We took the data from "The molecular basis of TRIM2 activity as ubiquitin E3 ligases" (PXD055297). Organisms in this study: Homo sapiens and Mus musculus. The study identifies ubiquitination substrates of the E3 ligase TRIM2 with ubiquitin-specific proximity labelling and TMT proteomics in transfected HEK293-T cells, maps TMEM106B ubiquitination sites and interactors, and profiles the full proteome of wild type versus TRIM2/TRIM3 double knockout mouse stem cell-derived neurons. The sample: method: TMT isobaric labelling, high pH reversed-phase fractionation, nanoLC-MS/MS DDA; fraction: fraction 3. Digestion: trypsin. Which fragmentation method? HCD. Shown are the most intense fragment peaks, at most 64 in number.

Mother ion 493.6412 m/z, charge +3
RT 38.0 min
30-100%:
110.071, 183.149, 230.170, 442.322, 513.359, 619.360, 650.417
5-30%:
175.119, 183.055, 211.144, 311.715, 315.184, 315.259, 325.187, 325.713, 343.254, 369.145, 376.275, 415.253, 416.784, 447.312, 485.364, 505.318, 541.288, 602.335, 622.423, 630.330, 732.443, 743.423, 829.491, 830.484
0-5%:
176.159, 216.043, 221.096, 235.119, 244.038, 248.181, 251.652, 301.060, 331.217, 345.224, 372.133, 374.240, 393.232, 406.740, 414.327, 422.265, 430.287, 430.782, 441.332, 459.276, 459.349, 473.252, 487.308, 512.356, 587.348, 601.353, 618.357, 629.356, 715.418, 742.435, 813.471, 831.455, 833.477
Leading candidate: (tmt)-IVAHPLNEK(tmt) - firm
Modified residues: a TMT 6/10/11-plex tag on the N-terminus and a TMT 6/10/11-plex tag on K9; Elemental formula: C62[13C]8H117N15[15N]2O17; Monoisotopic mass: 1477.9022 Da; Precursor mass error: -0.3 ppm; Matched intensity: 80%; Bonds covered: 8 of 8; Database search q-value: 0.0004; Measured neutral mass: 1477.902 Da; Order not fixed by the main ion series: none
Fragment ions:
110.071: Imm-H
183.149: int PL-CO
211.144: int PL
230.170: whole tag
235.119: int HP
315.259: a1
325.187: int PLN
325.713: b4++
343.254: b1
374.240: b5++
376.275: y1
406.740: y5-NH3++
414.327: a2
415.253: y5++
430.782: b6++
442.322: b2
485.364: a3
487.308: y2-H2O
505.318: y2
513.359: b3
601.353: y3-H2O
602.335: y3-NH3
619.360: y3
622.423: a4
650.417: b4
715.418: y4-NH3
732.443: y4
829.491: y5